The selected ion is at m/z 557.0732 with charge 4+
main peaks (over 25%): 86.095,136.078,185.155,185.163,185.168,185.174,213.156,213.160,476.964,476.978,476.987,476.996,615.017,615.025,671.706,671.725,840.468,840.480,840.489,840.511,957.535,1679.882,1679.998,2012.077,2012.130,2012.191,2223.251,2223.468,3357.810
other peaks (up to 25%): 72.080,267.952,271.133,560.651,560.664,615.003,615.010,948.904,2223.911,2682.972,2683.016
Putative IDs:
1. VIVAYPAQDRVLVEGVNRVK, 60%
Peaks accounted for: 72.080 [V immonium] | 86.095 [L/I immonium] | 136.078 [Y immonium] | 185.163 [a2] | 213.160 [b2] | 560.651 [y15^3] | 615.010 [y16^3] | 671.706 [y18^3] | 840.480 [y15^2] | 957.535 [y17^2]

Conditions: Origin (species): Streptomyces globisporus. Recorded for this sample: strain: M1 (rhizosphere isolate); material: mycelium (intracellular proteins); time: 3 days; extract: tryptic/Lys-C peptides of TCA-precipitated protein. The proteins were cleaved with trypsin. The mass spectrometer used for acquisition was TripleTOF 5600.